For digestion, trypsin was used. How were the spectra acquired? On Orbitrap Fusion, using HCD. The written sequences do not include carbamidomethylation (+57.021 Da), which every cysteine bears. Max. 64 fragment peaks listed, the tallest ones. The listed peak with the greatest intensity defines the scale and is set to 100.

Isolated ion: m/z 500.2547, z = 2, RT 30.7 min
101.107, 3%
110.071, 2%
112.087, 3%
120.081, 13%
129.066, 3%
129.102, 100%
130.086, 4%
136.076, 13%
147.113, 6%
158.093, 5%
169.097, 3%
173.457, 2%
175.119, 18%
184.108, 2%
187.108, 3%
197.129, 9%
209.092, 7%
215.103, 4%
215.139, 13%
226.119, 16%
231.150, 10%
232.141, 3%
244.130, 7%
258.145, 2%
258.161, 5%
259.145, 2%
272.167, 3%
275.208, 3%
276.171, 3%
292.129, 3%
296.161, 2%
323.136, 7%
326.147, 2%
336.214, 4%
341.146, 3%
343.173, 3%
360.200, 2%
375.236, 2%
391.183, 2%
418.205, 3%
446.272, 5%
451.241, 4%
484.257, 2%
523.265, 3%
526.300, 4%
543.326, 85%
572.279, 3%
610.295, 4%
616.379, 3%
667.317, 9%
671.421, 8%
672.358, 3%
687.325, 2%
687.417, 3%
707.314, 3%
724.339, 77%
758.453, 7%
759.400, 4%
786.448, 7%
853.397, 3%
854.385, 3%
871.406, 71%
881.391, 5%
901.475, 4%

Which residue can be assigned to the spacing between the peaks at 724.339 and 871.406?
Observed 147.067, residue mass 147.068, matched to phenylalanine (F).

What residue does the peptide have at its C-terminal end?
Arginine [R].

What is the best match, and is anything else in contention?
KFGGSYQGR - 99%

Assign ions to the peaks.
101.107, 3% [a1]
110.071, 2% [unassigned]
112.087, 3% [immonium R-NH3]
120.081, 13% [immonium F]
129.066, 3% [unassigned]
129.102, 100% [unassigned]
130.086, 4% [unassigned]
136.076, 13% [immonium Y]
147.113, 6% [unassigned]
158.093, 5% [y1-NH3]
169.097, 3% [unassigned]
173.457, 2% [unassigned]
175.119, 18% [y1]
184.108, 2% [unassigned]
187.108, 3% [unassigned]
197.129, 9% [unassigned]
209.092, 7% [unassigned]
215.103, 4% [unassigned]
215.139, 13% [unassigned]
226.119, 16% [unassigned]
231.150, 10% [unassigned]
232.141, 3% [y2]
244.130, 7% [unassigned]
258.145, 2% [unassigned]
258.161, 5% [b2-H2O]
259.145, 2% [b2-NH3]
272.167, 3% [unassigned]
275.208, 3% [unassigned]
276.171, 3% [b2]
292.129, 3% [unassigned]
296.161, 2% [unassigned]
323.136, 7% [unassigned]
326.147, 2% [unassigned]
336.214, 4% [unassigned]
341.146, 3% [unassigned]
343.173, 3% [y3-NH3]
360.200, 2% [y3]
375.236, 2% [unassigned]
391.183, 2% [unassigned]
418.205, 3% [unassigned]
446.272, 5% [unassigned]
451.241, 4% [unassigned]
484.257, 2% [unassigned]
523.265, 3% [y4]
526.300, 4% [unassigned]
543.326, 85% [unassigned]
572.279, 3% [unassigned]
610.295, 4% [y5]
616.379, 3% [unassigned]
667.317, 9% [y6]
671.421, 8% [unassigned]
672.358, 3% [unassigned]
687.325, 2% [unassigned]
687.417, 3% [unassigned]
707.314, 3% [y7-NH3]
724.339, 77% [y7]
758.453, 7% [unassigned]
759.400, 4% [unassigned]
786.448, 7% [unassigned]
853.397, 3% [y8-H2O]
854.385, 3% [y8-NH3]
871.406, 71% [y8]
881.391, 5% [unassigned]
901.475, 4% [unassigned]

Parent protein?
1,4-alpha-glucan branching enzyme GlgB (glgB, Q8RF62), residues 569 to 577.

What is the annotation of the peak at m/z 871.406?
m/z: 871.406 | Ion: y8 | Description: the last 8 residues (FGGSYQGR), charge 1+

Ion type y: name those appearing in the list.
y1, y2, y3, y4, y5, y6, y7 and y8.